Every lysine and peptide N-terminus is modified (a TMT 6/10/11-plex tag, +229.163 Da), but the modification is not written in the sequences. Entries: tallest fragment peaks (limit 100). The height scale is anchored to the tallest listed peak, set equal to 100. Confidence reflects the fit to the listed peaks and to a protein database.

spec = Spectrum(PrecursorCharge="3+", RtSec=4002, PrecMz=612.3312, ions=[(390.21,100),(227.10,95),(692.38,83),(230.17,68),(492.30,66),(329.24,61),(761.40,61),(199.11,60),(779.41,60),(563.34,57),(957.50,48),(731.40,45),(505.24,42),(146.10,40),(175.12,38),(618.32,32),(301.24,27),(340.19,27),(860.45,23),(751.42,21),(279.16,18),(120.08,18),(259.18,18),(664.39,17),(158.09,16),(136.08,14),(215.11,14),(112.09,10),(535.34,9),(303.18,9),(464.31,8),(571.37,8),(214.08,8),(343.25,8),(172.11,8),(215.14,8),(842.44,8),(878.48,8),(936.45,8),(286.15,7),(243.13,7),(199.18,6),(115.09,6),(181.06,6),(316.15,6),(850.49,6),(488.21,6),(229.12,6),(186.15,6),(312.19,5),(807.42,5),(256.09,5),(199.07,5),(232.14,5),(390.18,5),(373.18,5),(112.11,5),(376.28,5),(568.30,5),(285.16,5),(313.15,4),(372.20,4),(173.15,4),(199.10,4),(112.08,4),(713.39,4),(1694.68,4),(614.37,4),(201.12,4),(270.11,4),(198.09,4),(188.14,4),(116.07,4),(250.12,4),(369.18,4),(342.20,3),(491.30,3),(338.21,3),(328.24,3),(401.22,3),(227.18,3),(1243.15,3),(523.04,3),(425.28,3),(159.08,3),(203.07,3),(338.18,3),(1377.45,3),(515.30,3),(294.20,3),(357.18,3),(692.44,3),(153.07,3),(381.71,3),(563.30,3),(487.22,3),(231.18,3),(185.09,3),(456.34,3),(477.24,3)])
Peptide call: VYAESVPELLDSAGR - 0.99
Molecular formula: C78[13C]4H132N19[15N]O27
Calculated mass: 1833.9675 Da
Intensity explained: 81%
Backbone bonds with an ion: 14 of 14
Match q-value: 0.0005
Protein: Leucine aminopeptidase (KIW84_066456, A0A9D4WFU1)
Taxon: Pisum sativum
Matched peaks: 175.12 y1 +R | 232.14 y2 +G | 303.18 y3 +A | 390.21 y4 +S | 505.24 y5 +D | 618.32 y6 +L | 731.40 y7 +L | 860.45 y8 +E | 957.50 y9 +P | 329.24 b1 +V | 492.30 b2 +Y | 563.34 b3 +A | 692.38 b4 +E | 779.41 b5 +S | 878.48 b6 +V | 158.09 y1-NH3 | 215.11 y2-NH3 | 286.15 y3-NH3 | 372.20 y4-H2O | 373.18 y4-NH3 | 487.22 y5-H2O | 488.21 y5-NH3 | 713.39 y7-H2O | 842.44 y8-H2O | 563.30 y11-H2O++ | 761.40 b5-H2O | 301.24 a1 | 464.31 a2 | 535.34 a3 | 664.39 a4 | 751.42 a5 | 850.49 a6 | 159.08 int. SA | 199.11 int. PE-CO | 199.18 int. LL-CO | 201.12 int. LD-CO | 203.07 int. DS | 215.14 int. EL-CO | 227.10 int. PE | 227.18 int. LL | 229.12 int. LD | 243.13 int. EL | 316.15 int. ESV | 340.19 int. PEL | 342.20 int. LLD | 568.30 int. PELLD | 112.09 Imm-R-NH3 | 136.08 Imm-Y | 230.17 intact tag

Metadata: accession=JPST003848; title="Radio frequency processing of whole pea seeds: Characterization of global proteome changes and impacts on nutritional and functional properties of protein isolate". Sample source (organism): Lathyrus oleraceus subsp. oleraceus. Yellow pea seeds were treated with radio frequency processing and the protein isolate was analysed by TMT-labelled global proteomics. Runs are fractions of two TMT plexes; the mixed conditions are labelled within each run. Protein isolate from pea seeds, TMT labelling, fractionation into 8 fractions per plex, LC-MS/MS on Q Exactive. The sample: material: seed protein isolate. Protein cleavage by trypsin. The peptide ions were fragmented by HCD; the mass spectrometer was Q Exactive.